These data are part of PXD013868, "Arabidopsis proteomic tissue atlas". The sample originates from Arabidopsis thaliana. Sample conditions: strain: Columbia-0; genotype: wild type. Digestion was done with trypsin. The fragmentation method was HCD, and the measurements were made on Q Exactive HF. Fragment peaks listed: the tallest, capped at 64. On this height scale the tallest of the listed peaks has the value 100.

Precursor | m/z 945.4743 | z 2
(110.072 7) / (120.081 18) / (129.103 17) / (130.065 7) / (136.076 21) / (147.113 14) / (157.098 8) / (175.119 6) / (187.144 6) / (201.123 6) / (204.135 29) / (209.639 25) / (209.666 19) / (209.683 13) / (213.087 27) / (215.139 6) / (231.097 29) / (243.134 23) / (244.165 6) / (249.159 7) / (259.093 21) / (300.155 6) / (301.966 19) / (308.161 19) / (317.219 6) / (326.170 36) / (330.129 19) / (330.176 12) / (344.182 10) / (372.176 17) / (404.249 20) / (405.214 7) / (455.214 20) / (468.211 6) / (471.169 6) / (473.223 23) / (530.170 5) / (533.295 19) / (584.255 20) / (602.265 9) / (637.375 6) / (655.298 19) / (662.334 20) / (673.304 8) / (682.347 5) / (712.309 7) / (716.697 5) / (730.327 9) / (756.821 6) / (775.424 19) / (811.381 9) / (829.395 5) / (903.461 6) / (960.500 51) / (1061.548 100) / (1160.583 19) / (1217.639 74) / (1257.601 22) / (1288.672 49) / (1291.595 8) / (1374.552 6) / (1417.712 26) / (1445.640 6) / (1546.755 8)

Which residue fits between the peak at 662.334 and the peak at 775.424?
A residue mass of 113.084, that of leucine or isoleucine (L/I), matches the observed gap of 113.090.

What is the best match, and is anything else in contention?
ETIEEAGVTGQLEESLGK
Assignment confidence: 0.99

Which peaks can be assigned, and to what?
y1 at 147.113, y2 at 204.135, y3 at 317.219, y4 at 404.249, y5 at 533.295, y6 at 662.334, y7 at 775.424, y9 at 960.500, y10 at 1061.548, y12 at 1217.639, y13 at 1288.672, y14 at 1417.712, y15 at 1546.755, b2 at 231.097, b3 at 344.182, b4 at 473.223, b5 at 602.265, b6 at 673.304, b7 at 730.327, b8 at 829.395, y1-H2O at 129.103, b2-H2O at 213.087, b3-H2O at 326.170, b4-H2O at 455.214, b5-H2O at 584.255, b6-H2O at 655.298, b7-H2O at 712.309, b8-H2O at 811.381, GV internal at 157.098, TI-CO internal at 187.144, VT internal at 201.123, TI internal at 215.139, IE internal at 243.134, EE internal at 259.093, EEA internal at 330.129, IEE internal at 372.176